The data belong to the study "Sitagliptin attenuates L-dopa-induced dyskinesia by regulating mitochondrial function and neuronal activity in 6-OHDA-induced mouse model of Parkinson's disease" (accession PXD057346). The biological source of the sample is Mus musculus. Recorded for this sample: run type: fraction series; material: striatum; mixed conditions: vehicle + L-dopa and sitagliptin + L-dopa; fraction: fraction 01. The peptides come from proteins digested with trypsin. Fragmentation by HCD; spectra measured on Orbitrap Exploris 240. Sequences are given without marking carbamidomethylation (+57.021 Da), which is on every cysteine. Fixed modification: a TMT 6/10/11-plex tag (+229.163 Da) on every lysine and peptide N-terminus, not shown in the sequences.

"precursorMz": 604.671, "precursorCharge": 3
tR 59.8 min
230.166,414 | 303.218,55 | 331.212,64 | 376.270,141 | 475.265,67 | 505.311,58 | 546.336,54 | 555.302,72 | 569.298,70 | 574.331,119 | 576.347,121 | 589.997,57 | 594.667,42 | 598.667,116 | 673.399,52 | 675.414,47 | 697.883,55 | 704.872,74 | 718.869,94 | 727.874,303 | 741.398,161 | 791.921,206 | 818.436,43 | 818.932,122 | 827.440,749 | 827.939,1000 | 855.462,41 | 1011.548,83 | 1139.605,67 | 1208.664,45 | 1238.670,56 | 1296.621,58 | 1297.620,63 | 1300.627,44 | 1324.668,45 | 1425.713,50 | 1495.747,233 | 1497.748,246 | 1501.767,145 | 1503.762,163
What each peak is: no ion series assigned
Best candidate: no confident match
Precursor neutral mass: 1810.991 Da